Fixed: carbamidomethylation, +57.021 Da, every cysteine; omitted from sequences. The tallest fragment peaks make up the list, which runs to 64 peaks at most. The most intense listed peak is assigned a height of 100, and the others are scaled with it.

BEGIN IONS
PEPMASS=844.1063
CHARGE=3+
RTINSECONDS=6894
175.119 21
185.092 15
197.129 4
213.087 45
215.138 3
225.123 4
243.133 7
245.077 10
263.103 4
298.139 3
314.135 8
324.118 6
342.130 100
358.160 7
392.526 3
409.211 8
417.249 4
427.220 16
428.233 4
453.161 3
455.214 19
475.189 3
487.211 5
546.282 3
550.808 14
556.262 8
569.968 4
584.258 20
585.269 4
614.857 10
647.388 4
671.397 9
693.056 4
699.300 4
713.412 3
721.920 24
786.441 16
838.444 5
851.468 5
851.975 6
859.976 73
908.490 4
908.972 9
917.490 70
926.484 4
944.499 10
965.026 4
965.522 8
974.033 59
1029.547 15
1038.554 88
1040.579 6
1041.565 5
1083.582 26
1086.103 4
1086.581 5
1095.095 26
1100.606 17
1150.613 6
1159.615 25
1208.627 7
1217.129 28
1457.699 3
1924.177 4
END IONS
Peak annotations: 175.119 = y1+, 417.249 = y3+, 1100.606 = y9+, 550.808 = y9++, 614.857 = y10++, 671.397 = y11++, 721.920 = y12++, 786.441 = y13++, 859.976 = y14++, 917.490 = y15++, 974.033 = y16++, 1038.554 = y17++, 1095.095 = y18++, 1159.615 = y19++, 1217.129 = y20++, 213.087 = b2+, 342.130 = b3+, 455.214 = b4+, 584.258 = b5+, 1083.582 = y9-NH3+, 713.412 = y12-NH3++, 851.468 = y14-NH3++, 908.490 = y15-H2O++, 908.972 = y15-NH3++, 965.026 = y16-H2O++, 965.522 = y16-NH3++, 1029.547 = y17-H2O++, 1086.581 = y18-NH3++, 1150.613 = y19-H2O++, 1208.627 = y20-NH3++, 324.118 = b3-H2O+, 185.092 = a2+, 314.135 = a3+, 427.220 = a4+, 556.262 = a5+, 197.129 = TL-H2O internal, 215.138 = TL internal, 225.123 = EI-H2O internal, 243.133 = EI internal, 245.077 = DE internal, 263.103 = DF internal, 358.160 = DEI internal, 851.975 = y14-NH3++ 13C
Best match: PDEIEIDFETLKPSTLRELER (prob. 99%)
Modifications: none
Formula: C111H180N28O39
Precursor mass error: +0.3 ppm
Bonds covered: 14 of 20
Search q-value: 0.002
Protein match: Bromodomain-containing protein 4 (BRD4, O60885)
Residues: 649-669
Protein's organism: Homo sapiens
Peptide ends: one end was not made by the enzyme
Residues the ladder does not order: P13-E18, L19-E20

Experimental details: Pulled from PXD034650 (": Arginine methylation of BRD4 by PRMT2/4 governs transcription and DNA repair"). Origin (species): Homo sapiens. Sample conditions: strain: HEK293T; material: Myc-BRD4 immunoprecipitate gel band; genotype: overexpression of Myc-BRD4. Protein digestion was performed with trypsin. Which instrument and fragmentation? Orbitrap Fusion Lumos and HCD.